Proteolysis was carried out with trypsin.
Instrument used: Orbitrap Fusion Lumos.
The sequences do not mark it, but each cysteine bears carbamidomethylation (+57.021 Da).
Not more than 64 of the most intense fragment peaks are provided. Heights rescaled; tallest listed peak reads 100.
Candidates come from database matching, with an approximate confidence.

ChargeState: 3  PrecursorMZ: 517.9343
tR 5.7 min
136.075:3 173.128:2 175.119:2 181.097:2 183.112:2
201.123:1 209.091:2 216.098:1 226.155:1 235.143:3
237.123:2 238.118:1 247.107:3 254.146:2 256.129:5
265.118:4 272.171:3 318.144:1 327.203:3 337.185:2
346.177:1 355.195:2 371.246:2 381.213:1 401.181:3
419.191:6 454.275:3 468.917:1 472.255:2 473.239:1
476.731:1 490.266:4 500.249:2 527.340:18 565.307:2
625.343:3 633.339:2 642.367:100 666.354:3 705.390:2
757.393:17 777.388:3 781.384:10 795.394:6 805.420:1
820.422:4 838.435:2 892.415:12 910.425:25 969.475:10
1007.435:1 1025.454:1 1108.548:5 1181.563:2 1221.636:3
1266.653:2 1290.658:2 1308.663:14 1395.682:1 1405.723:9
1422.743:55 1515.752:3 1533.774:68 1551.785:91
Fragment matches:
175.119 y1
272.171 y2
527.340 y4
642.367 y5
757.393 y6
969.475 y8
1422.743 y12
795.394 b7
910.425 b8
1025.454 b9
625.343 y5-17
476.731 y8-17(2+)
1108.548 y9-17
1221.636 y10-17
1308.663 y11-17
1405.723 y12-17
209.091 b2-18
565.307 b5-18
777.388 b7-18
892.415 b8-18
1007.435 b9-18
1551.785 precursor
173.128 int. SL-28
183.112 int. SL-18
201.123 int. SL
454.275 int. PSLR
666.354 int. PSLRPD
First choice: EPSLRPDDDRVPR
Match confidence: 0.99
Modifications: none
Monoisotopic mass: 1550.7801 Da
Explained intensity: 71%
Measured neutral mass: 1550.781 Da